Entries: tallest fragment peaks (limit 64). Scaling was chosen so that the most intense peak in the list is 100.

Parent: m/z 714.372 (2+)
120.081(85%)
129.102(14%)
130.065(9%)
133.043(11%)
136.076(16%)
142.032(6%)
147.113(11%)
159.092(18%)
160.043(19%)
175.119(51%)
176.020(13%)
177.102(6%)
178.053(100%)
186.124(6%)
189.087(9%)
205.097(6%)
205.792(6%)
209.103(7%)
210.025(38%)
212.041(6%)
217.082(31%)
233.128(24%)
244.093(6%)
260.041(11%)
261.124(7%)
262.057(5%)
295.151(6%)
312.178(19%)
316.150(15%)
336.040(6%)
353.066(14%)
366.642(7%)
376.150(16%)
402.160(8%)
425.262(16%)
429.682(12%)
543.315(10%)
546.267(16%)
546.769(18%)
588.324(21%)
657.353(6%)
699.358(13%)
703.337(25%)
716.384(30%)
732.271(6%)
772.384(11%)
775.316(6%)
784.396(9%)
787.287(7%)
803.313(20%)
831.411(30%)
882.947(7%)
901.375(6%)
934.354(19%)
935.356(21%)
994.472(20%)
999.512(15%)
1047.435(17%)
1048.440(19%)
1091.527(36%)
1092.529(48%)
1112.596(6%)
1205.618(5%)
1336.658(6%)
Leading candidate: SEVLNIDNPDLAK
Est. probability: 0.90
Alternatives: none in contention
Modifications: none
Calculated mass: 1426.7304 Da
Share of listed intensity explained: 12%
Cleavages seen: 7 of 12
From protein: tRNA wybutosine-synthesizing protein 5 (TYW5, A2RUC4)
Protein positions: 195-207
Organism: Homo sapiens
Order not shown by the fragments: S1-E2, N5-I6, P9-A12
Peak assignments: b2 = 217.082, b3 = 316.150, y9 = 999.512, y1-H2O = 129.102, y1 = 147.113, y7 = 772.384, y5 = 543.315, a2 = 189.087, y10 = 1112.596, y6 = 657.353

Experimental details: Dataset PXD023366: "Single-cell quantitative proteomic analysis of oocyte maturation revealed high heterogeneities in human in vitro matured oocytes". Source species: Homo sapiens. Sample conditions: material: oocyte (single cell); time: germinal vesicle stage; treatment: none (immature). The proteins were cleaved with trypsin. Note that the data were acquired on Q Exactive HF with HCD fragmentation.